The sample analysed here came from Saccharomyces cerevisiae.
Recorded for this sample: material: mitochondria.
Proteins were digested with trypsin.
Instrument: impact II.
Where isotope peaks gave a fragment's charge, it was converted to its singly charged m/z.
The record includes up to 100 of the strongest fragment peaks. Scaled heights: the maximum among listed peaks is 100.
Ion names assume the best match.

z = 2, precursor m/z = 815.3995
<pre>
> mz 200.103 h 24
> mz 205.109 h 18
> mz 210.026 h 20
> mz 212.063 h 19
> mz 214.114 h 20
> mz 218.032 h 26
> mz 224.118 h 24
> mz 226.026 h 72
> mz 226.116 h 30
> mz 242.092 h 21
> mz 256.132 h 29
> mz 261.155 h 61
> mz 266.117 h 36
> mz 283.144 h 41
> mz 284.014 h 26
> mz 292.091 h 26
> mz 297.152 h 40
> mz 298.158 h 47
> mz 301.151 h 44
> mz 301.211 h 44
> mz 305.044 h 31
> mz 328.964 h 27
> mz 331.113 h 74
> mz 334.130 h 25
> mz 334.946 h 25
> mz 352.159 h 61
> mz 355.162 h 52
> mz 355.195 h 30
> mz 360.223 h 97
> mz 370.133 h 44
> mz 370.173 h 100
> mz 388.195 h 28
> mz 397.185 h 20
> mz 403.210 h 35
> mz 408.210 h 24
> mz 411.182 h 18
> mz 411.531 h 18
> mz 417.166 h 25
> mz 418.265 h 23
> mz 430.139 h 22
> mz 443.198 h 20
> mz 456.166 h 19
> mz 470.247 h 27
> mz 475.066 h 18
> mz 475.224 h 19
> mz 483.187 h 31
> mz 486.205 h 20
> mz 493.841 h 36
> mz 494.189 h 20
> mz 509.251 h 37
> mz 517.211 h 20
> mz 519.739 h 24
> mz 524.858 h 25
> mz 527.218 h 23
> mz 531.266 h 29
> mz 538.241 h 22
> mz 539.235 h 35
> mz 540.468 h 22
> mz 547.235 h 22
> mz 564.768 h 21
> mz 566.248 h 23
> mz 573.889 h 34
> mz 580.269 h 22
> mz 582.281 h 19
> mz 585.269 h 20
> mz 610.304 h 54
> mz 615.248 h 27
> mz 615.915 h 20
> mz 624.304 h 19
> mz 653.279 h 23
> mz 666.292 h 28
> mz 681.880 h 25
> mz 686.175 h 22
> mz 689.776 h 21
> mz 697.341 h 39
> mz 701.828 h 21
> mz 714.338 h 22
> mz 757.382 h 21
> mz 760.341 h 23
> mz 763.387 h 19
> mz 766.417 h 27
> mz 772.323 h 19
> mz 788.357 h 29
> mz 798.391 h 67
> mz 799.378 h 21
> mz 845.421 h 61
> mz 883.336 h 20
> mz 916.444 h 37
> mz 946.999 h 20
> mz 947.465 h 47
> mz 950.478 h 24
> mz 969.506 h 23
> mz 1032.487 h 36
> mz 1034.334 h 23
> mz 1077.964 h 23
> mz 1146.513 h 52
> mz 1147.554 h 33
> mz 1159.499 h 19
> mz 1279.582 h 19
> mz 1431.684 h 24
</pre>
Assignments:
ion	m/z
y2 +NK	261.155
y3 +V	360.223
y7	845.421
y8 +A	916.444
b7	714.338
Peptide: VVTNDNAAPEQMVNK (prob. 90%)
Modified residues: none; Chemical formula: C67H112N20O25S; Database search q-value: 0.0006; Species: Saccharomyces cerevisiae; Precursor neutral mass: 1628.784 Da; Stretches of unproven order: V1-A7, P9-M12, N14-K15